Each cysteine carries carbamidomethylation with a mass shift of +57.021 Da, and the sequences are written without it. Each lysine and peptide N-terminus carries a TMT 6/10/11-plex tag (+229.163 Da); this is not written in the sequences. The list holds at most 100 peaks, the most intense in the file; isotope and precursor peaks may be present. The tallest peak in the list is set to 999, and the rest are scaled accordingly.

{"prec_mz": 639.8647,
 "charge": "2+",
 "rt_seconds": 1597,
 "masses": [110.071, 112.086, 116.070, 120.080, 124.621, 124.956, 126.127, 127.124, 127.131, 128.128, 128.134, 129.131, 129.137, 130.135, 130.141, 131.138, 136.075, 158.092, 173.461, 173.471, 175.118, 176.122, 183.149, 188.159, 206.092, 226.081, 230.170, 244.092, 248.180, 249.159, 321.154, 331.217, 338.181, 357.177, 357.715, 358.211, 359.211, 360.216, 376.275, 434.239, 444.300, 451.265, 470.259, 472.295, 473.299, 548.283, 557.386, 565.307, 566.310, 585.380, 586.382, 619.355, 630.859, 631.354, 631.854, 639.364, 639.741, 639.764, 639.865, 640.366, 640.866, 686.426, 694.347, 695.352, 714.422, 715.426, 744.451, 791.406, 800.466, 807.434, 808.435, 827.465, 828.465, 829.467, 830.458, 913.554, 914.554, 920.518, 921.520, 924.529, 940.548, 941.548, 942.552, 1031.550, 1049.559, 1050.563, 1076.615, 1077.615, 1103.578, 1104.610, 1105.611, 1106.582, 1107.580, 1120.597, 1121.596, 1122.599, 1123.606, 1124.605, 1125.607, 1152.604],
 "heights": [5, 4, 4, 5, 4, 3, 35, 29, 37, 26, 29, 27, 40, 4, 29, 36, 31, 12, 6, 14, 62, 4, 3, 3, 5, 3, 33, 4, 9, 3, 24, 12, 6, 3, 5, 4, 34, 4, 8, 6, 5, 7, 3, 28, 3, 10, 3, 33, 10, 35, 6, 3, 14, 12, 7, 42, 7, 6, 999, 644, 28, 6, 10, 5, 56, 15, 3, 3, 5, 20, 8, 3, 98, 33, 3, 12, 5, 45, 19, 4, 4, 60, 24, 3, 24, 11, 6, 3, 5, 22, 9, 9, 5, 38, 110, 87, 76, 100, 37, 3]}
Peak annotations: 639.865 (precursor^2) | 640.366 (precursor^2 iso1) | 828.465 (b5) | 175.118 (y1) | 941.548 (b6) | 714.422 (b4) | 920.518 (y7) | 129.137 (reporter) | 127.131 (reporter) | 131.138 (reporter) | 126.127 (reporter) | 585.380 (b3) | 359.211 (b1) | 565.307 (y4) | 829.467 (b5 iso1) | 230.170 (cleaved tag) | 136.075 (Y immonium) | 127.124 (reporter) | 130.141 (reporter) | 128.134 (reporter) | 640.866 (precursor^2 iso2) | 472.295 (b2) | 129.131 (reporter) | 128.128 (reporter) | 942.552 (b6 iso1) | 321.154 (y2-NH3) | 1104.610 (b7) | 807.434 (y6) | 921.520 (y7 iso1) | 715.426 (b4 iso1) | 630.859 (precursor-H2O^2) | 331.217 (a1) | 913.554 (a6) | 158.092 (y1-NH3) | 548.283 (y4-NH3) | 566.310 (y4 iso1) | 694.347 (y5) | 1105.611 (b7 iso1) | 808.435 (y6 iso1) | 451.265 (y3) | 338.181 (y2) | 1076.615 (a7) | 686.426 (a4) | 586.382 (b3 iso1) | 434.239 (y3-NH3) | 695.352 (y5 iso1) | 444.300 (a2) | 914.554 (a6 iso1) | 800.466 (a5) | 112.086 (R-NH3 immonium) | 130.135 (reporter) | 176.122 (y1 iso1) | 360.216 (b1 iso1) | 924.529 (b6-NH3) | 244.092 (int EN) | 357.177 (int LEN) | 557.386 (a3) | 470.259 (int LLEN) | 1077.615 (a7 iso1) | 226.081 (int EN-H2O) | 473.299 (b2 iso1)
Rank 1: ELLENLYR, high, 99%
Molecular formula: C55[13C]4H96N13[15N]O17 | Share of listed intensity explained: 81% | Bonds covered: 7 of 7 | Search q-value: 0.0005 | Protein match: Vacuolar protein sorting-associated protein 1 (CTHT_0061810, G0SFF0) | Taxon: Chaetomium thermophilum | Residues the ladder does not order: none

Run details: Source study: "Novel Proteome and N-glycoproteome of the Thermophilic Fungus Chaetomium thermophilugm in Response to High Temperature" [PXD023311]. The sample material stems from Thermochaetoides thermophila. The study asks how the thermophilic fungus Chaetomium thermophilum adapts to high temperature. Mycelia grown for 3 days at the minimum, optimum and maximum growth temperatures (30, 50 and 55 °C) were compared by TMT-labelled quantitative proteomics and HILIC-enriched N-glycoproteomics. Sample details: strain: CGMCC 3.17990; material: mycelium; medium: CCM medium; time: 3 days growth; temperature: 30, 50 and 55 °C mixed in one TMT set; fraction: 5. The proteins were cleaved with trypsin. Spectra were recorded on Q Exactive Plus using HCD fragmentation.